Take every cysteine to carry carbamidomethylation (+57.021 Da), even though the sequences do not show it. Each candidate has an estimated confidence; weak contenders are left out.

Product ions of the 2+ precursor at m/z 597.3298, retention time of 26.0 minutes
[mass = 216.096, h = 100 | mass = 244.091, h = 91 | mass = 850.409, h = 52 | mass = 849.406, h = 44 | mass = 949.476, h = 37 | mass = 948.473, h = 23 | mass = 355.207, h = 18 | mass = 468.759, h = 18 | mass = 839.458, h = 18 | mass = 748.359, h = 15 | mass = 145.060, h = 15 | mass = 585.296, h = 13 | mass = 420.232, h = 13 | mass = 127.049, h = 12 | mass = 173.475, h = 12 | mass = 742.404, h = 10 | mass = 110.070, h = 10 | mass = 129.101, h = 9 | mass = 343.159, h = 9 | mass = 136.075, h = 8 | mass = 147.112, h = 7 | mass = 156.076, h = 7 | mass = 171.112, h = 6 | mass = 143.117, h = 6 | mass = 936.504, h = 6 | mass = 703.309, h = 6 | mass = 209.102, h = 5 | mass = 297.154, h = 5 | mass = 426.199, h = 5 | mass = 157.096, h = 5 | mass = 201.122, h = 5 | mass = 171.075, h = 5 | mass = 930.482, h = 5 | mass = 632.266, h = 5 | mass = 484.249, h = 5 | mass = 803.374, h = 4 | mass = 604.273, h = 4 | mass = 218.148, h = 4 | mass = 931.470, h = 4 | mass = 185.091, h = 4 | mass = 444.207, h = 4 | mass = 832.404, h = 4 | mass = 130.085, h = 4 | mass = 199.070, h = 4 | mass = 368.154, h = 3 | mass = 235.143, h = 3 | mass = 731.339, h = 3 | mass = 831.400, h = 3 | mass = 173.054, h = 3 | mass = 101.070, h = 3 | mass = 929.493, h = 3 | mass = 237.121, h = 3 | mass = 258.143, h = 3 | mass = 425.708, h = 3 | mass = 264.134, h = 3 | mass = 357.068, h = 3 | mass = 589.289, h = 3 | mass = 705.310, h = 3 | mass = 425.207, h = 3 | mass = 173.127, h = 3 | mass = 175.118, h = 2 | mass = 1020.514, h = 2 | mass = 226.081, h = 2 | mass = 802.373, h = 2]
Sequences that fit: {"VASPPPTAQPTK": "90%"}
Monoisotopic mass: 1192.6452 Da; Explained intensity: 15%; Bond coverage: 5 of 11; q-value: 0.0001; Protein: Tensin-1 isoform X3 (ROHU_023035, A0A498MRY7); Protein positions: 1582-1593; Taxon: Labeo rohita
Annotated peaks: 147.112: y1 +K, 742.404: y7, 839.458: y8 +P, 420.232: y8++, 936.504: y9 +P, 468.759: y9++, 171.112: b2 +VA, 258.143: b3 +S, 129.101: y1-H2O, 130.085: y1-NH3, 143.117: a2, 101.070: immonium Q

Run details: The sample material stems from Labeo rohita. The enzyme used for digestion was trypsin. MS instrument: Orbitrap Fusion | fragmentation: HCD.